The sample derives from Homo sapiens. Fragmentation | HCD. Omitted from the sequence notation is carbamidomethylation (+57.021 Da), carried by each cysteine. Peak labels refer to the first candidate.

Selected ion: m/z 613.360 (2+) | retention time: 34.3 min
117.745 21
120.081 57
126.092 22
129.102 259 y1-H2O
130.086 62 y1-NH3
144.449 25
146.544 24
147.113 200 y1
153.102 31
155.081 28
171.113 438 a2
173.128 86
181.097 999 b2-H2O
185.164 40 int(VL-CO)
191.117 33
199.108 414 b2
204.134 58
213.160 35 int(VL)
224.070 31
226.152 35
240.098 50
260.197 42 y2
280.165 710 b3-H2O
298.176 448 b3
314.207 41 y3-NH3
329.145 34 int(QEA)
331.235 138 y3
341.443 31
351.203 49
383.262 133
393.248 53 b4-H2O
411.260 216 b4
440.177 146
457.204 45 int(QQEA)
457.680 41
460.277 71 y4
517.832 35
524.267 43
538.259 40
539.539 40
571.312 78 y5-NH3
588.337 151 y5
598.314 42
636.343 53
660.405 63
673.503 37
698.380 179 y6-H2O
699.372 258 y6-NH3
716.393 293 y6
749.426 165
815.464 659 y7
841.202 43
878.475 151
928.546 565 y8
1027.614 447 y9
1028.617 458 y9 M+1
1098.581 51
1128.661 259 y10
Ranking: {"PTVLVQQEALK": 0.99}
Theoretical neutral mass: 1224.7078 Da
Explained intensity: 82%
Backbone bonds with an ion: 10 of 10
Source protein: Branched-chain-amino-acid aminotransferase, mitochondrial (BCAT2, O15382)
Residues: 236-246
Organism: Homo sapiens